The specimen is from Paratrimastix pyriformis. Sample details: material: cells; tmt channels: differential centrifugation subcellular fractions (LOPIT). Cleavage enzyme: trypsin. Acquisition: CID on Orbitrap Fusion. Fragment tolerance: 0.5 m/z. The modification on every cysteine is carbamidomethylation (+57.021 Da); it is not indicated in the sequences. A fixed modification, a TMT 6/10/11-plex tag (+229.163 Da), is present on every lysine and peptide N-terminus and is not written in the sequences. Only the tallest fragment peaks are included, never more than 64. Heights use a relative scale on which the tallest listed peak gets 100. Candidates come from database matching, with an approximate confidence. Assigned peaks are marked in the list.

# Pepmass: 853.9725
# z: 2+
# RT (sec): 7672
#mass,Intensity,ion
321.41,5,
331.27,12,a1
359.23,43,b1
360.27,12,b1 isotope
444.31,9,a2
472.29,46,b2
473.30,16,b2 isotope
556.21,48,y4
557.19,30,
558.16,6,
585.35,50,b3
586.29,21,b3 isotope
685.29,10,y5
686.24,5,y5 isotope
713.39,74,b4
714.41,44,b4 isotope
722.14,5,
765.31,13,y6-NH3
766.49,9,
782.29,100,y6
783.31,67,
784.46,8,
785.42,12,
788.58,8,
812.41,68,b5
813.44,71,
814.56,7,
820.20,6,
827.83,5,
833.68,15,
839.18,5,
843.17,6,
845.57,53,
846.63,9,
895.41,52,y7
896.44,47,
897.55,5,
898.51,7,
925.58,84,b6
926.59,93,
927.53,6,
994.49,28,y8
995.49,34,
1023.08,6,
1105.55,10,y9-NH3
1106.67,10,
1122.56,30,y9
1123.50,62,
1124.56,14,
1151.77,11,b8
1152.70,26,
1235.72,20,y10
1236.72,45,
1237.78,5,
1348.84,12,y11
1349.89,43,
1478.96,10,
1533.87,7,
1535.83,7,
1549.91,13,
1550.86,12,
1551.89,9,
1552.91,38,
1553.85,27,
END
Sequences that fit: {"ELLQVIPESMYR": "secure"}
Modifications: only the fixed ones
Calculated mass: 1705.9276 Da
Mass error: +1.7 ppm
Bond coverage: 8 of 11
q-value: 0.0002
Organism: Paratrimastix pyriformis
Precursor neutral mass: 1705.930 Da